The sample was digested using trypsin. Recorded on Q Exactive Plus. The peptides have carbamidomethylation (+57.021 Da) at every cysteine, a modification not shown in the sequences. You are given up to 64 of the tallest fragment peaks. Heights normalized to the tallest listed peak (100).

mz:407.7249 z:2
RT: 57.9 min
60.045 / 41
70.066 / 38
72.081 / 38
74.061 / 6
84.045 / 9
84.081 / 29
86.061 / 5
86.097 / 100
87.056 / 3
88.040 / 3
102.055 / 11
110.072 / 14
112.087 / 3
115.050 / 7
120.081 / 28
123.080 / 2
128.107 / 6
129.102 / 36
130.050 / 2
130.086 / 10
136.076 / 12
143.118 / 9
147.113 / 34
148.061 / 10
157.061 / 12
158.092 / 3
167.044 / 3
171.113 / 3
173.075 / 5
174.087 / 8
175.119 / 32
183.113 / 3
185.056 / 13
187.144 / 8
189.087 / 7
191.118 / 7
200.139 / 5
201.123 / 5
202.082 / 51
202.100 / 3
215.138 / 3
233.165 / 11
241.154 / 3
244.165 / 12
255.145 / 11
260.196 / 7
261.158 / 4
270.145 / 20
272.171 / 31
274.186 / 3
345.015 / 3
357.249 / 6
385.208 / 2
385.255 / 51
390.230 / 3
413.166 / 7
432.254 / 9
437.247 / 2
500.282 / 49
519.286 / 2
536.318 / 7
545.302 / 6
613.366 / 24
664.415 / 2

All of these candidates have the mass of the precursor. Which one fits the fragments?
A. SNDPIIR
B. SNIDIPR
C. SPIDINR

Candidate B.

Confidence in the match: secure
Peak labels: 175.12 -> y1 | 272.17 -> y2 | 385.26 -> y3 | 500.28 -> y4 | 613.37 -> y5 | 202.08 -> b2 | 158.09 -> y1-NH3 | 255.15 -> y2-NH3 | 185.06 -> b2-NH3 | 413.17 -> b4-NH3 | 60.05 -> a1 | 174.09 -> a2 | 70.07 -> imm P | 86.10 -> imm L/I | 87.06 -> imm N | 88.04 -> imm D | 112.09 -> imm R-NH3